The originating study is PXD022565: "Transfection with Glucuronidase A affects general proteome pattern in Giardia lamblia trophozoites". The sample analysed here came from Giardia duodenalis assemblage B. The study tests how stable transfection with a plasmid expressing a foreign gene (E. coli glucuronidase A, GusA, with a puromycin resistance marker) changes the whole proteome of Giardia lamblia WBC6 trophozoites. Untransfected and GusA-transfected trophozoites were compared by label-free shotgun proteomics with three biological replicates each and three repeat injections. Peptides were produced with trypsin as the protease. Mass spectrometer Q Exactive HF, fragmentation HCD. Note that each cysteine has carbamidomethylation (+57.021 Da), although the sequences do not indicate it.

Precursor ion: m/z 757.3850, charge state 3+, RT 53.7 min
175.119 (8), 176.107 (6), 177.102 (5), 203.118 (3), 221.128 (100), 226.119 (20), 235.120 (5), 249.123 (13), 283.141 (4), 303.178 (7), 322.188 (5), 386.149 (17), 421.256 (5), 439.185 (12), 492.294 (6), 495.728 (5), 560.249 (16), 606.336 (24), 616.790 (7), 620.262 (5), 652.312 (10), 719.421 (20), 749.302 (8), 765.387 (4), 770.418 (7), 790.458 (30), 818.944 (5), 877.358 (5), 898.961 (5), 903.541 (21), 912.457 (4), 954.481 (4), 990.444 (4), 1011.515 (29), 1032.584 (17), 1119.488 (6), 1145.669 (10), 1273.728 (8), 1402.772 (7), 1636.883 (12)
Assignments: 175.119 (y1); 221.128 (a2); 226.119 (int. PQ); 235.120 (int. PH); 249.123 (b2); 322.188 (y2); 386.149 (int. PQC); 421.256 (y3); 492.294 (y4); 606.336 (y5); 620.262 (int. PQCPH); 719.421 (y6); 749.302 (int. PQCPHE); 770.418 (y13++); 790.458 (y7); 818.944 (y14++); 898.961 (y15++); 903.541 (y8); 954.481 (y16-NH3++); 1011.515 (y17++); 1032.584 (y9); 1145.669 (y10); 1273.728 (y11); 1402.772 (y12); 1636.883 (y14)
ID: TFPQCPHEQLELAINAVFR
Est. probability: 99%
PTMs: only the fixed ones | Chemical formula: C102H156N28O29S | Matched intensity: 80% | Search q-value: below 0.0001 | Stretches of unproven order: T1-F2, P3-Q4